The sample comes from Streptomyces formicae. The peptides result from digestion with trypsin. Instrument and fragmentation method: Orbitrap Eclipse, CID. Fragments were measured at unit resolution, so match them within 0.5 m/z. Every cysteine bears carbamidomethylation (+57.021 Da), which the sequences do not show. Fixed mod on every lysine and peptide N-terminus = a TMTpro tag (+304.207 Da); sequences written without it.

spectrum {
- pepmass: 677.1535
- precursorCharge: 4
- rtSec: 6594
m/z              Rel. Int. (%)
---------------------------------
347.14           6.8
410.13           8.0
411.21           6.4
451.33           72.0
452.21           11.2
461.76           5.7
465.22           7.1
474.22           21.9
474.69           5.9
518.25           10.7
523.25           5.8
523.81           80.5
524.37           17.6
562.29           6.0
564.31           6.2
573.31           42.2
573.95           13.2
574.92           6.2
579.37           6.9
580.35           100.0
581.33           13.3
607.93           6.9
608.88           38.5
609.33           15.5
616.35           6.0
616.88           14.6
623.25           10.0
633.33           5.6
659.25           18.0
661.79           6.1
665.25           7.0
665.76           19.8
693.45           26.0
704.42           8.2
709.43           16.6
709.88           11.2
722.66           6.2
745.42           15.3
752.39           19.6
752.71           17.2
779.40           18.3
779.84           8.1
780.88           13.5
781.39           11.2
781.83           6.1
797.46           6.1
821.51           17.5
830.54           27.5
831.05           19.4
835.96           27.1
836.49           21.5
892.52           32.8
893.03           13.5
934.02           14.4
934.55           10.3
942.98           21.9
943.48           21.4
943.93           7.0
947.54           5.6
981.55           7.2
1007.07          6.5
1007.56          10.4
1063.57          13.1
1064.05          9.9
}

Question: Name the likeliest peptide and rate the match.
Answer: VQTADQVVALDLLLTQIEK 0.99

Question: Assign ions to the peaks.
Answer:
y1	451.33
y1 isotope	452.21
y5^2+	461.76
b7^2+	523.81
y2-H2O	562.29
b8^2+	573.31
y2	580.35
y2 isotope	581.33
b9^2+	608.88
b3-NH3	616.35
b3	633.33
b10^2+	665.76
y3	693.45
b4	704.42
y10^2+	745.42
b12^2+	779.40
y11^2+	780.88
y4	821.51
y12^2+	830.54
b13^2+	835.96
b14^2+	892.52
b15^2+	942.98
b6	947.54
b16^2+	1007.56
b17^2+	1063.57

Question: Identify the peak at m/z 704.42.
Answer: The peak at m/z 704.42 comes from b4, that is, the first 4 residues (VQTA), charge 1+.

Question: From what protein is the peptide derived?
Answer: L-malyl-CoA/beta-methylmalyl-CoA lyase, actinobacterial type (KY5_6785c, A0A291QK24), residues 105 to 123.

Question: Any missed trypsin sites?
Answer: There are none.